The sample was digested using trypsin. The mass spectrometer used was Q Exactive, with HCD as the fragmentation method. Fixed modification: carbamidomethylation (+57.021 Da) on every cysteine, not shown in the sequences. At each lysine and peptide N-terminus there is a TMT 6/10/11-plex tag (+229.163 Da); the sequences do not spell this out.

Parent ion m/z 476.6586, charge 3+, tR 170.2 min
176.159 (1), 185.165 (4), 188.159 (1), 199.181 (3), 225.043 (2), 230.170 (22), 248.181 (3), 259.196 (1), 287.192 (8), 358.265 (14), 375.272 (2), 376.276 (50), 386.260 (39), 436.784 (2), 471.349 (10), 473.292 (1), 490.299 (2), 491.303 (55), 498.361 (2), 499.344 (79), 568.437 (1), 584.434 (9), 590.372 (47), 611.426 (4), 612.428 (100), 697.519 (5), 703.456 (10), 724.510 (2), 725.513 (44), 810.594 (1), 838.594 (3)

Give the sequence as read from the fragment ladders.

The uncharged mass of the precursor at m/z 476.6586 (3+) is 1426.954 Da.

The y series is read from the C-terminus and starts from water plus a proton (19.018):
y1 376.276: +357.258 = K(+229.16)
y2 491.303: +115.027 = D
y3 590.372: +99.069 = V
y4 703.456: +113.084 = L/I
Interval from the last y ion to the full peptide (MH+): 724.51 = an unresolved gap

b-ion series, N-terminus onward, starting at 1.007 (a proton):
b1 287.192: +286.185 = G with the terminal +229.16
b2 386.260: +99.068 = V
b3 499.344: +113.084 = L/I
b4 612.428: +113.084 = L/I
b5 725.513: +113.085 = L/I
b6 838.594: +113.081 = L/I
Final b -> MH+ less water: 571.36 = an unresolved gap

GVILLIVDK, calculated mass 1426.953 Da, is the peptide that was matched. The masses do not tell L from I, so that choice is not read from the ladders.

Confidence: 99%
Peak identities:
230.170: cleaved tag
259.196: a(1)+
287.192: b(1)+
358.265: a(2)+
376.276: y(1)+
386.260: b(2)+
471.349: a(3)+
473.292: y(2)-H2O+
491.303: y(2)+
499.344: b(3)+
584.434: a(4)+
590.372: y(3)+
612.428: b(4)+
697.519: a(5)+
703.456: y(4)+
725.513: b(5)+
838.594: b(6)+